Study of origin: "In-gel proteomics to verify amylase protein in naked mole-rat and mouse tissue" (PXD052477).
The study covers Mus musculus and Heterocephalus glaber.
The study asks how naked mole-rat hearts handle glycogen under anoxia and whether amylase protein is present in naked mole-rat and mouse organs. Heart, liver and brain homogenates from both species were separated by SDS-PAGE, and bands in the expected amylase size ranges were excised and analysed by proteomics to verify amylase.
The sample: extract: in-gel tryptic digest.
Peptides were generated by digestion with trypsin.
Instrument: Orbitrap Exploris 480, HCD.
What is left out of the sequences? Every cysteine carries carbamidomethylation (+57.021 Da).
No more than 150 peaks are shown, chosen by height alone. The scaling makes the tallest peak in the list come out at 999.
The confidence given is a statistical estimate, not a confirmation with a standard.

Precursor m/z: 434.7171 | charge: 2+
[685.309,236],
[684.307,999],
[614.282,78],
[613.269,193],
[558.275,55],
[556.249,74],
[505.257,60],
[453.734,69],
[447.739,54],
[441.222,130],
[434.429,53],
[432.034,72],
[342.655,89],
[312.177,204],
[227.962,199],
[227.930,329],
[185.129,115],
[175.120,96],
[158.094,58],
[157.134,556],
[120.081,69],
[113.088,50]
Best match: AIAGDEHR, 99%
Modifications: none
Monoisotopic mass: 867.4199 Da
Share of listed intensity explained: 72%
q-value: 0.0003
Species: Mus musculus
Measured neutral mass: 867.420 Da
Order not fixed by the main ion series: A1-I2
Assignments: 175.120 is y1+ +R; 312.177 is y2+ +H; 441.222 is y3+ +E; 556.249 is y4+ +D; 613.269 is y5+ +G; 684.307 is y6+ +A; 342.655 is y6++; 185.129 is b2+ +AI; 158.094 is y1-NH3+; 157.134 is a2+; 685.309 is y6+ isotope